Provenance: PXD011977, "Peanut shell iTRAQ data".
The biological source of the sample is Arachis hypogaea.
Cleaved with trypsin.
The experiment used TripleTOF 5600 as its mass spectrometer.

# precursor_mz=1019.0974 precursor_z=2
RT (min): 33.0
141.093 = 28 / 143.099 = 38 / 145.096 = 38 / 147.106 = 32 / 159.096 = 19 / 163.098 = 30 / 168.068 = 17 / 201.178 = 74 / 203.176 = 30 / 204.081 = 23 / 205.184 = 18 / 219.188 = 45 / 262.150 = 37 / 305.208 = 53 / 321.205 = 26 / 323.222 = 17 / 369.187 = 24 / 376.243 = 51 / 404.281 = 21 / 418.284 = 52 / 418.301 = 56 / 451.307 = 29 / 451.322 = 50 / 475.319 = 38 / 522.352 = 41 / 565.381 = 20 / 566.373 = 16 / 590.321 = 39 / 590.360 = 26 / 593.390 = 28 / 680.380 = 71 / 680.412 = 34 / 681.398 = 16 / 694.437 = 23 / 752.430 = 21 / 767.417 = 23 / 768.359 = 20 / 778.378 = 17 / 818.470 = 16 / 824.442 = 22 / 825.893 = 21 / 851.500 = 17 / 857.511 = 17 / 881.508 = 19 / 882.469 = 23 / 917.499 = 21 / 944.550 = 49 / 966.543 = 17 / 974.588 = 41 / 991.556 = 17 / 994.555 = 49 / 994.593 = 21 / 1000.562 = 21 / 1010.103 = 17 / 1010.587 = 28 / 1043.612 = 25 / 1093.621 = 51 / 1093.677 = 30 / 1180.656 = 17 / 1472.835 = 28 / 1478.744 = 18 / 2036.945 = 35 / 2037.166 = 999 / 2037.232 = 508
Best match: (+304.21)-LFDSGGLVSYTAAK(+304.21)
How sure: 0.99
Theoretical neutral mass: 2036.1404 Da; Bond coverage: 11 of 13; Measured neutral mass: 2036.180 Da; Stretches of unproven order: F2-D3, G6-L7
Labelled peaks: 418.301 -> b1, 451.322 -> y1, 522.352 -> y2, 593.390 -> y3, 680.380 -> b3, 694.437 -> y4, 767.417 -> b4, 824.442 -> b5, 857.511 -> y5, 944.550 -> y6, 994.555 -> b7, 1043.612 -> y7, 1093.621 -> b8, 1180.656 -> b9